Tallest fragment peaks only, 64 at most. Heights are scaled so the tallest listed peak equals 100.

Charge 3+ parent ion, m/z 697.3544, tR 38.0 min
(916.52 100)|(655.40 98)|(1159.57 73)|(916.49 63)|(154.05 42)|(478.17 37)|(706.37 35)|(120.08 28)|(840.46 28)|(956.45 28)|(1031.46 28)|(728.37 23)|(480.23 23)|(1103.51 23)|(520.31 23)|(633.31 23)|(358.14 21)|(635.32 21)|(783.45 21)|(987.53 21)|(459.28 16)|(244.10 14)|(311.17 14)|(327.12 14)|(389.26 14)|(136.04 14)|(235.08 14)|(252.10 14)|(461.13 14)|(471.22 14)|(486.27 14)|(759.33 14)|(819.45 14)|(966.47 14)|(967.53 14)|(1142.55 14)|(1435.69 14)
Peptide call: NDQLKEPMFFGQPVNVAR (confidence 0.90)
Modified residues: none
Formula: C93H144N26O27S
Precursor mass error: -0.1 ppm
Explained intensity: 33%
Backbone bonds with an ion: 8 of 17
Protein: Ribonucleoside-diphosphate reductase 1 subunit beta (nrdB, P69925)
Location: 11-28
Organism: Escherichia coli
Measured neutral mass: 2089.041 Da
Labelled peaks: 120.08 -> immonium F; 311.17 -> internal PVN; 358.14 -> b3; 471.22 -> b4; 655.40 -> y6; 728.37 -> b6; 783.45 -> y7; 840.46 -> y8; 956.45 -> b8; 987.53 -> y9; 1103.51 -> b9; 1435.69 -> b12

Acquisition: Proteins were cut into peptides with trypsin. The spectra were recorded on TripleTOF 5600.